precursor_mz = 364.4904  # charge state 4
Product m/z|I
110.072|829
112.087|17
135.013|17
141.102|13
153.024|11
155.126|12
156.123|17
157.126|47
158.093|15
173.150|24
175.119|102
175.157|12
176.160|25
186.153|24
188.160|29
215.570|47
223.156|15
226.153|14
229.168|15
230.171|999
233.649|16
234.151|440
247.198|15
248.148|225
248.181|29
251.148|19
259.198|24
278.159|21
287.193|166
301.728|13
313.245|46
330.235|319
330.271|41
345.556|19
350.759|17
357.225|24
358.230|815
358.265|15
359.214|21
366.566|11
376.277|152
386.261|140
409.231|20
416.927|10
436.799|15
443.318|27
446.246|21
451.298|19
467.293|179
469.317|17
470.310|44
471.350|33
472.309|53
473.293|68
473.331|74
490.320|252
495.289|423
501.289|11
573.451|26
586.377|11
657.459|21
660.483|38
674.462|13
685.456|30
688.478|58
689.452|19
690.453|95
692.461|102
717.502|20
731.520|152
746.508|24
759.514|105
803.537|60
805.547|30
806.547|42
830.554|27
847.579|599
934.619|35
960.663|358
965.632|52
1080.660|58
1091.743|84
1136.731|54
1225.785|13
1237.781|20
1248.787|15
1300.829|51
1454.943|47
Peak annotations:
mz,ion
376.28,y1
490.32,y2
847.58,y3
960.66,y4
287.19,b1
358.23,b2
495.29,b3
248.15,b3^2+
965.63,b5
358.27,y1-H2O
472.31,y2-H2O
473.29,y2-NH3
830.55,y3-NH3
259.20,a1
330.24,a2
467.29,a3
1454.94,p
471.35,int(LK[+229.1629])
110.07,immonium H
230.17,cleaved tag
Plausible peptides:
* [+229.1629]-GAHLK[+229.1629]NK[+229.1629] (confidence 99%)
Calculated mass: 1453.9338 Da | Error: -0.9 ppm | Matched intensity: 67% | Cleavages seen: 6 of 6 | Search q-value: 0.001 | Protein: Ribosome biogenesis protein BMS1 homolog (BMS1, Q14692) | Organism: Homo sapiens

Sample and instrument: The material is from Homo sapiens. Conditions of this sample: strain: iPSC line with NKX2-1 GFP and SFTPC tdTomato reporters; material: iPSC-derived alveolar epithelial type 2 cells; genotype: doxycycline-inducible KRAS G12D in AAVS1; extract: whole proteome; tmt mix: doxycycline vs vehicle. The digest was prepared with trypsin. The instrument was Q Exactive HF-X. Fragment peaks have been charge-reduced to 1+ wherever their charge could be determined.